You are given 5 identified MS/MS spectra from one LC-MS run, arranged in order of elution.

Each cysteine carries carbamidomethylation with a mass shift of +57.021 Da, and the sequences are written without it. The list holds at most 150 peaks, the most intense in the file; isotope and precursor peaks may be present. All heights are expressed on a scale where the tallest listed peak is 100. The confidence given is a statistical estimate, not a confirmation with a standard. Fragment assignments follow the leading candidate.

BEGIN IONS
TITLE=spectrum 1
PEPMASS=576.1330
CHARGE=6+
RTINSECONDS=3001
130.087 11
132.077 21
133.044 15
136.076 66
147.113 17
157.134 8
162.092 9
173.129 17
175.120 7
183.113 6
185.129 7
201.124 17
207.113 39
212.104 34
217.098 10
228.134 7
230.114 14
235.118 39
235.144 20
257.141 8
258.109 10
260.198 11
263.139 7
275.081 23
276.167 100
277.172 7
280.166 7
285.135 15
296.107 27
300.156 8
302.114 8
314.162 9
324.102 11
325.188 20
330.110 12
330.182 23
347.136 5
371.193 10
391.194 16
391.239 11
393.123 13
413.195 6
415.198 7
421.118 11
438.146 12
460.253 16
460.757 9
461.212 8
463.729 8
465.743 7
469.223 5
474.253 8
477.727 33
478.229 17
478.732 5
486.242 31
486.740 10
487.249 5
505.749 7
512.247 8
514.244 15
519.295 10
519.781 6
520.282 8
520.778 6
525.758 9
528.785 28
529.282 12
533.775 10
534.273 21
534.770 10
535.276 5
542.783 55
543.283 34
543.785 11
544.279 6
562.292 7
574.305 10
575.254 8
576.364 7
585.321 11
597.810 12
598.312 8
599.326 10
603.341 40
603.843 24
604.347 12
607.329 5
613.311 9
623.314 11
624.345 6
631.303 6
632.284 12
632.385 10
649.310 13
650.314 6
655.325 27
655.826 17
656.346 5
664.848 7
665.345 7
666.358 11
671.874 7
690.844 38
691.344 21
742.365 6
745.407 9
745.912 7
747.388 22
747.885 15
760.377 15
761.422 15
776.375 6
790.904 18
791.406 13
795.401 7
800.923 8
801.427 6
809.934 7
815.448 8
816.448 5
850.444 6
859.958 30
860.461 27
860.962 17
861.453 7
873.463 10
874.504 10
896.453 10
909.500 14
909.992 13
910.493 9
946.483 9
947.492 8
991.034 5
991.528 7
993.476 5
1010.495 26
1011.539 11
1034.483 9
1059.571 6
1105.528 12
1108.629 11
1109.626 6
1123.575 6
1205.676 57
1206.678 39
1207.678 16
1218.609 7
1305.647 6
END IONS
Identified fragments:
immonium Y	136.08
y10	1205.68
b10^2	542.78
y10^2	603.34
y10 isotope	1206.68
b2	235.12
b10^2 isotope	543.28
b9-NH3^2	477.73
b9^2	486.24
y14^2	859.96
y14^2 isotope	860.46
y10^2 isotope	603.84
b10-NH3^2	534.27
int. PNI	325.19
y1	147.11
y14^2 2nd isotope	860.96
b9-NH3^2 isotope	478.23
y10 2nd isotope	1207.68
int. TQFH	514.24
immonium C(cam)	133.04
b7	760.38
y6	761.42
y15^2	909.50
b6	632.28
int. NCY	438.15
y10^2 2nd isotope	604.35
y2	260.20
b10^2 2nd isotope	543.79
y3	391.24
int. PPENGK	623.31
y9	1108.63
y1-NH3	130.09
y7	874.50
y4	519.30
int. PPHIE	574.31
int. EIQ	371.19
b11^2	599.33
b10-H2O^2	533.78
y5	632.39
b10-NH3^2 isotope	534.77
b9^2 isotope	486.74
y12^2	745.41
b3-H2O	314.16
y13-NH3^2	800.92
b4	461.21
y16^2 isotope	991.53
y11^2	671.87
y12^2 isotope	745.91
y13-NH3^2 isotope	801.43
int. QFH	413.20
b7-H2O	742.37
y9 isotope	1109.63
b12^2	656.35
b9-NH3^2 2nd isotope	478.73
b10-NH3^2 2nd isotope	535.28
y16^2	991.03
Assignment: HPPENGKPNILNCYVTQFHPPHIEIQMLK
Estimated confidence: 0.99

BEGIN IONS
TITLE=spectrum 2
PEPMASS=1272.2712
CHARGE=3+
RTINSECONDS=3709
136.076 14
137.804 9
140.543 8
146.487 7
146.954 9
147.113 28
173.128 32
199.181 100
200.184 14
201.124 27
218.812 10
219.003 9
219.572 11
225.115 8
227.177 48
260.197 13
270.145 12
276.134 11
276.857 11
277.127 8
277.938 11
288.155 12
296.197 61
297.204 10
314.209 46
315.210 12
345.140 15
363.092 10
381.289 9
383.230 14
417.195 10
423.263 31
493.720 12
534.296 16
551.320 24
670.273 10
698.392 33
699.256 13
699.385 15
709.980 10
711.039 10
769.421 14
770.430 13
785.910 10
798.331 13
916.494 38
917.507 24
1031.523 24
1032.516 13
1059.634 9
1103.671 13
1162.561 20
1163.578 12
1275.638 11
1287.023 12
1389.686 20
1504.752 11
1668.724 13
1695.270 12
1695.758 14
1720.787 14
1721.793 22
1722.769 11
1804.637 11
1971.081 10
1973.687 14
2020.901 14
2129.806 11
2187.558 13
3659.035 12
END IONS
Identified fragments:
a2	199.18
b3-H2O	296.20
b2	227.18
b3	314.21
y7	916.49
y5	698.39
int. IS-CO	173.13
y3	423.26
y1	147.11
int. IS	201.12
y4	551.32
y8	1031.52
y15 isotope	1721.79
y9	1162.56
y12	1389.69
y4-NH3	534.30
int. SEQ	345.14
y6	769.42
y15	1720.79
immonium Y	136.08
a2 isotope	200.18
y2	260.20
y6 isotope	770.43
b3 isotope	315.21
int. SLS	288.16
int. SLS-H2O	270.15
y10	1275.64
int. FQ	276.13
b3-H2O isotope	297.20
Assignment: LISLSEQNLVDCSHAQGNQGCNGGLMDFAFQYIK
Estimated confidence: 0.90

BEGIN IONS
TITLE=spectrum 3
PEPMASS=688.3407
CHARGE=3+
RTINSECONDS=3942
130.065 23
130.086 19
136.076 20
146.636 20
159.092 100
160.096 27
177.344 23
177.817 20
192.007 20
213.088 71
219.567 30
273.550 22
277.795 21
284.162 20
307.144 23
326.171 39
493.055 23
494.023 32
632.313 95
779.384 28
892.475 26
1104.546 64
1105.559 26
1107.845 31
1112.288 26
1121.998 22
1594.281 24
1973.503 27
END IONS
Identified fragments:
immonium W	159.09
y5	632.31
int. PD	213.09
y9	1104.55
y6	779.38
immonium W isotope	160.10
y9 isotope	1105.56
y7	892.48
y2	307.14
b3-H2O	284.16
y1-NH3	130.09
Assignment: VTTPSTWWPDLFPDICK
Estimated confidence: 0.90

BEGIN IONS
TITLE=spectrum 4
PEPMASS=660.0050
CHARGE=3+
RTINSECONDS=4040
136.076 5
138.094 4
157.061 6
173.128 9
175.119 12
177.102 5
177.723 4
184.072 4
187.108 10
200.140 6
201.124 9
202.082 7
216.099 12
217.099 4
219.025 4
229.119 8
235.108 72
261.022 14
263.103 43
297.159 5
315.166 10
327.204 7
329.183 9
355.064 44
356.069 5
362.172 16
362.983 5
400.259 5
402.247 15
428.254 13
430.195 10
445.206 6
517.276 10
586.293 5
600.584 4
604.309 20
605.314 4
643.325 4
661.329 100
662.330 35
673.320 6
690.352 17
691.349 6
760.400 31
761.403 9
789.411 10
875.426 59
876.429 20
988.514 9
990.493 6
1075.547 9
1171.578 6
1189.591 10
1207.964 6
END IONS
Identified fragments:
a2	235.11
y8	875.43
b2	263.10
y7	760.40
y8 isotope	876.43
y5	604.31
b6	690.35
b3	362.17
y3	402.25
int. VTNL	428.25
int. TN	216.10
y1	175.12
y11	1189.59
b7	789.41
int. VTN	315.17
int. NSLD	430.20
y4	517.28
y10	1075.55
y7 isotope	761.40
y9	988.51
int. VT-CO	173.13
int. TNL	329.18
int. VT	201.12
int. LD	229.12
int. NS	202.08
int. NLV	327.20
b6 isotope	691.35
y11-H2O	1171.58
b4-H2O	445.21
b6-NH3	673.32
b9	990.49
int. VTN-H2O	297.16
y5-H2O	586.29
int. NS-H2O	184.07
y5 isotope	605.31
y6-H2O	643.33
Assignment: DFVTNLVNSLDVGSDNIR
Estimated confidence: 0.99

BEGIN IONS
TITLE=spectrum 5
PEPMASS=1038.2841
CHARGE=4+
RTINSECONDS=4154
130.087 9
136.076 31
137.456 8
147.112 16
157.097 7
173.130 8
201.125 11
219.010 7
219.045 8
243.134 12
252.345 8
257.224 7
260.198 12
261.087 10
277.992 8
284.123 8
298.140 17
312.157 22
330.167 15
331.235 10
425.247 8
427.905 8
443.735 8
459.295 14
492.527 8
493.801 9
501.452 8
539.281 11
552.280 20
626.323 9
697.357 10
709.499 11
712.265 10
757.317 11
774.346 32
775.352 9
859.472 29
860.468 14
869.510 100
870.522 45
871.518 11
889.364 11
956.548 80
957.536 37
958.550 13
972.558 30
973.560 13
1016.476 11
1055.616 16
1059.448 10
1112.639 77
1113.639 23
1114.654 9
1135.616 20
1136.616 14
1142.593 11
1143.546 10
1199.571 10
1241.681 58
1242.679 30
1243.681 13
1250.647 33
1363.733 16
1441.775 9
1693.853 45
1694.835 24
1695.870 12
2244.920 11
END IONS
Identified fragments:
y8	869.51
y9	956.55
y11	1112.64
y12	1241.68
b15	1693.85
b11	1250.65
immonium Y	136.08
b9	972.56
y12 isotope	1242.68
b8	859.47
y11 isotope	1113.64
int. LES-H2O	312.16
b5	552.28
b10	1135.62
int. PEA	298.14
y1	147.11
y10	1055.62
b12	1363.73
int. LES	330.17
b10 isotope	1136.62
b8 isotope	860.47
y4	459.30
y12 2nd isotope	1243.68
b9 isotope	973.56
int. LE	243.13
y2	260.20
int. LS	201.13
int. PEALQ	539.28
y3	331.24
y1-NH3	130.09
int. PGE	284.12
int. LS-CO	173.13
int. GV	157.10
Assignment: LTAHEPPLLYDLSQDPGENYNVLESIEGVSPEALQALK
Estimated confidence: 0.90

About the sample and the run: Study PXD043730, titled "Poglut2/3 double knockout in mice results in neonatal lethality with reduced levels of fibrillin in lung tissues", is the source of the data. Sample source (organism): Mus musculus. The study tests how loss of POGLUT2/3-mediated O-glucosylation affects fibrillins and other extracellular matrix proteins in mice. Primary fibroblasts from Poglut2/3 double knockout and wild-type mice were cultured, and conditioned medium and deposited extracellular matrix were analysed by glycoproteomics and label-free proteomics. Digest: trypsin. MS/MS on Q Exactive, fragmentation by HCD.